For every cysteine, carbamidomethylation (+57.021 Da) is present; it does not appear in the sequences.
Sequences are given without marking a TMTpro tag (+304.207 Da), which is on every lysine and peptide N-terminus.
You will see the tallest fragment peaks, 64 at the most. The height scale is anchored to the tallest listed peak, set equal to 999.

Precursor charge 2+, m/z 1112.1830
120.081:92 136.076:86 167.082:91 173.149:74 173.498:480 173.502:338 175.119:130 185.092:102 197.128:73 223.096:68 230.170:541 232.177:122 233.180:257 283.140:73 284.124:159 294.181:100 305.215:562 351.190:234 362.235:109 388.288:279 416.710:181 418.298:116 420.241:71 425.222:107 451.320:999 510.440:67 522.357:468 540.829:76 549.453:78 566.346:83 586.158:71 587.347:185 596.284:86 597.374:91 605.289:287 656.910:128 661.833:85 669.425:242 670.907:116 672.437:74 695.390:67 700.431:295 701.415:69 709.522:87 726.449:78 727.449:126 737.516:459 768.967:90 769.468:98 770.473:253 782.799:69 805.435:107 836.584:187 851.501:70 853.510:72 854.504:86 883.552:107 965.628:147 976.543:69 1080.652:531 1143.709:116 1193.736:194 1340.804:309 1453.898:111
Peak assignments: {"451.320": "y1 +K", "522.357": "y2 +A", "669.425": "y3 +F", "770.473": "y4 +T", "883.552": "y5 +L", "1143.709": "y7 +LF", "737.516": "b1 +K", "836.584": "b2 +V", "965.628": "b3 +E", "1080.652": "b4 +D", "1193.736": "b5 +L", "597.374": "b5²⁺", "1340.804": "b6 +F", "670.907": "b6²⁺", "1453.898": "b7 +L", "727.449": "b7²⁺", "851.501": "b9²⁺ +TF", "768.967": "b8-H2O²⁺", "709.522": "a1", "120.081": "immonium F", "305.215": "intact tag", "769.468": "b8-H2O²⁺ iso1"}
Peptide candidates:
1) KVEDLFLTFAK | secure
Mods: only the fixed ones
Formula: C87[13C]21H174N16[15N]6O26
Calculated monoisotopic mass: 2222.3496 Da
Precursor mass error: +0.8 ppm
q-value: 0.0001
Measured neutral mass: 2222.351 Da
Order not shown by the fragments: none

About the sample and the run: Species sampled: Rattus norvegicus. Experimental condition: material: whole brain. The peptides come from proteins digested with trypsin. Run on Orbitrap Fusion, fragmented with HCD.